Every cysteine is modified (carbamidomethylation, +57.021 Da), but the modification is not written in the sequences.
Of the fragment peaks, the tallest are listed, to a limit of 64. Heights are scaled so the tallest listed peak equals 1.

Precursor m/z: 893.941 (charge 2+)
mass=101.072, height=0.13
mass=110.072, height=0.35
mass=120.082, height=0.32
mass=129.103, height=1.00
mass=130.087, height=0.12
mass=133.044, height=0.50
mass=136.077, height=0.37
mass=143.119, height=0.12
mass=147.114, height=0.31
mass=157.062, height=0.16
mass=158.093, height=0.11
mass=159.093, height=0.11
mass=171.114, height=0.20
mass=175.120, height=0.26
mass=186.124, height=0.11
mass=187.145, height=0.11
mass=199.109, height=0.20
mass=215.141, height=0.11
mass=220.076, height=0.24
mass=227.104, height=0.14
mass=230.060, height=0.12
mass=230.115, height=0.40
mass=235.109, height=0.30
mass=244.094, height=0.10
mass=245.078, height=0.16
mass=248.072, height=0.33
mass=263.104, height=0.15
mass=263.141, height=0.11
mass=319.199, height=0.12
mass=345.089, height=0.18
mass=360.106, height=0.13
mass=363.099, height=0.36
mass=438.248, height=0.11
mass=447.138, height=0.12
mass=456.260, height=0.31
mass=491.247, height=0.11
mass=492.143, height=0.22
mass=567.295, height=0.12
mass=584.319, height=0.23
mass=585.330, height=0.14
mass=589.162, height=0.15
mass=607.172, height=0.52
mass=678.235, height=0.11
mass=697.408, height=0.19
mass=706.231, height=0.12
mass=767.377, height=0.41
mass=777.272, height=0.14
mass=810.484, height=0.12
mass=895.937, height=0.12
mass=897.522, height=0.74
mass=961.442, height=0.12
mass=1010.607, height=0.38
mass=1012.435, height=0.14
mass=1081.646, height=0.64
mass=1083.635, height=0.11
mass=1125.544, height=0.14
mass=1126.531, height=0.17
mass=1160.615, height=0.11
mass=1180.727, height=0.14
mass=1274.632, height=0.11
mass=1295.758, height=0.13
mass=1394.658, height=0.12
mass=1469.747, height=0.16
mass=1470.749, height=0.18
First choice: CSDEDVAISLIQHTAK [99%]
Modified residues: only the fixed ones; Theoretical neutral mass: 1785.8567 Da; Explained intensity: 59%; Backbone bonds with an ion: 13 of 15; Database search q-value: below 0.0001; Source protein: Transcription factor NDT80 (NDT80, Q5ACU9); Position in protein: 328-343; Protein's organism: Candida albicans; Measured neutral mass: 1785.867 Da; Stretches of unproven order: C1-S2, T14-A15
Assignments:
mass=101.072, height=0.13 = Q immonium
mass=110.072, height=0.35 = H immonium
mass=120.082, height=0.32 = ?
mass=129.103, height=1.00 = y1-H2O
mass=130.087, height=0.12 = y1-NH3
mass=133.044, height=0.50 = a1
mass=136.077, height=0.37 = ?
mass=143.119, height=0.12 = internal VA-CO
mass=147.114, height=0.31 = y1
mass=157.062, height=0.16 = ?
mass=158.093, height=0.11 = ?
mass=159.093, height=0.11 = ?
mass=171.114, height=0.20 = internal VA
mass=175.120, height=0.26 = ?
mass=186.124, height=0.11 = ?
mass=187.145, height=0.11 = ?
mass=199.109, height=0.20 = ?
mass=215.141, height=0.11 = ?
mass=220.076, height=0.24 = a2
mass=227.104, height=0.14 = ?
mass=230.060, height=0.12 = b2-H2O
mass=230.115, height=0.40 = ?
mass=235.109, height=0.30 = ?
mass=244.094, height=0.10 = ?
mass=245.078, height=0.16 = internal DE
mass=248.072, height=0.33 = b2
mass=263.104, height=0.15 = ?
mass=263.141, height=0.11 = ?
mass=319.199, height=0.12 = y3
mass=345.089, height=0.18 = b3-H2O
mass=360.106, height=0.13 = internal DED
mass=363.099, height=0.36 = b3
mass=438.248, height=0.11 = y4-H2O
mass=447.138, height=0.12 = internal SDED
mass=456.260, height=0.31 = y4
mass=491.247, height=0.11 = ?
mass=492.143, height=0.22 = b4
mass=567.295, height=0.12 = y5-NH3
mass=584.319, height=0.23 = y5
mass=585.330, height=0.14 = ?
mass=589.162, height=0.15 = b5-H2O
mass=607.172, height=0.52 = b5
mass=678.235, height=0.11 = ?
mass=697.408, height=0.19 = y6
mass=706.231, height=0.12 = ?
mass=767.377, height=0.41 = ?
mass=777.272, height=0.14 = b7
mass=810.484, height=0.12 = y7
mass=895.937, height=0.12 = ?
mass=897.522, height=0.74 = y8
mass=961.442, height=0.12 = ?
mass=1010.607, height=0.38 = y9
mass=1012.435, height=0.14 = ?
mass=1081.646, height=0.64 = y10
mass=1083.635, height=0.11 = ?
mass=1125.544, height=0.14 = ?
mass=1126.531, height=0.17 = ?
mass=1160.615, height=0.11 = ?
mass=1180.727, height=0.14 = ?
mass=1274.632, height=0.11 = ?
mass=1295.758, height=0.13 = ?
mass=1394.658, height=0.12 = ?
mass=1469.747, height=0.16 = ?
mass=1470.749, height=0.18 = ?

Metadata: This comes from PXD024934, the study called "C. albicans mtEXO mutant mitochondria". Taxon: Candida albicans. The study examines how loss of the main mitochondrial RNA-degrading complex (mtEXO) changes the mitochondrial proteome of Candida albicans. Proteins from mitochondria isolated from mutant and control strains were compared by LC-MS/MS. Enzymatic digestion was performed using trypsin. Instrument: LTQ Orbitrap Elite, HCD.